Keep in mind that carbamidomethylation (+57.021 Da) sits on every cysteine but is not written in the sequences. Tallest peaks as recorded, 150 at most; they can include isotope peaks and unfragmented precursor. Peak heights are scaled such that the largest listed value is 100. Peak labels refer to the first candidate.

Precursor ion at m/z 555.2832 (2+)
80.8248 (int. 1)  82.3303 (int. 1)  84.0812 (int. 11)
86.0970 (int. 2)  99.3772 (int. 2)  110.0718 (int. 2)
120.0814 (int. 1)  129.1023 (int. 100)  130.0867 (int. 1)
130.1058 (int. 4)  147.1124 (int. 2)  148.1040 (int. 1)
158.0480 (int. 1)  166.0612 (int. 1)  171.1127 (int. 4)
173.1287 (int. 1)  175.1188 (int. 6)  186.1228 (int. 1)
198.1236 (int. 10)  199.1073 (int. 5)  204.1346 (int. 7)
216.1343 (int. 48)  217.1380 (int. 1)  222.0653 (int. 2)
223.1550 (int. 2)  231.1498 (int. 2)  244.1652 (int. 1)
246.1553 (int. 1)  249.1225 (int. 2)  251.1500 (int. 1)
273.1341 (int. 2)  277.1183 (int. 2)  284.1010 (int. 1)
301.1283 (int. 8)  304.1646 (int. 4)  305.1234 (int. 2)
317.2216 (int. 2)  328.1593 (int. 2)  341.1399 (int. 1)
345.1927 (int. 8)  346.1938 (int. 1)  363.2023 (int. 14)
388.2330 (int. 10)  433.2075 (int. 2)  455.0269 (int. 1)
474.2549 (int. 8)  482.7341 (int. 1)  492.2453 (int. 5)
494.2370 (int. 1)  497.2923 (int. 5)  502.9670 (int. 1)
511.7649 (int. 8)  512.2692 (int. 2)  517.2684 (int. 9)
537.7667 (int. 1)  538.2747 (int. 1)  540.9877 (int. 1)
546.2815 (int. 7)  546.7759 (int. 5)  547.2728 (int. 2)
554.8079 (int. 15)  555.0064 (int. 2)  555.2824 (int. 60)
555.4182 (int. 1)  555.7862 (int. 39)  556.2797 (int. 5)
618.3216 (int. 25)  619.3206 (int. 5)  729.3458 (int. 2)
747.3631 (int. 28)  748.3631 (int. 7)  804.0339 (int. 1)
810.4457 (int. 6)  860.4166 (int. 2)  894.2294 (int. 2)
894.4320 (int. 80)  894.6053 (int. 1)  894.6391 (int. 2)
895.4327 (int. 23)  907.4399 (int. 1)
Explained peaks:
- imm K-NH3, 84.0812
- imm F, 120.0814
- y1, 175.1188
- b2-H2O, 198.1236
- b2-NH3, 199.1073
- b2, 216.1343
- b2 M+1, 217.1380
- y2, 246.1553
- internal FE-CO, 249.1225
- internal FE, 277.1183
- b3-H2O, 345.1927
- b3-H2O M+1, 346.1938
- b3, 363.2023
- y4, 388.2330
- b4, 492.2453
- y9(2+), 511.7649
- y9(2+) M+1, 512.2692
- y5, 517.2684
- prec-H2O(2+), 546.2815
- prec(2+), 555.2824
- prec(2+) M+1, 555.7862
- y6, 618.3216
- y6 M+1, 619.3206
- y7-H2O, 729.3458
- y7, 747.3631
- y7 M+1, 748.3631
- y8, 894.4320
- y8 M+1, 895.4327
Possible identities:
- SKFETEAAAR (0.99)
Chemical formula: C47H76N14O17
Bonds covered: 8 of 9
Protein: Paramyosin (PSYICH_LOCUS13448, A0A9P0GES1)
Taxon: Psylliodes chrysocephalus
Order not fixed by the main ion series: none

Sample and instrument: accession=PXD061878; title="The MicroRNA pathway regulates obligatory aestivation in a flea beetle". Taxonomy: Psylliodes chrysocephalus. Recorded for this sample: material: whole body, adult females (pool of 4). Proteolysis: trypsin. Spectra were recorded on Q Exactive using HCD fragmentation.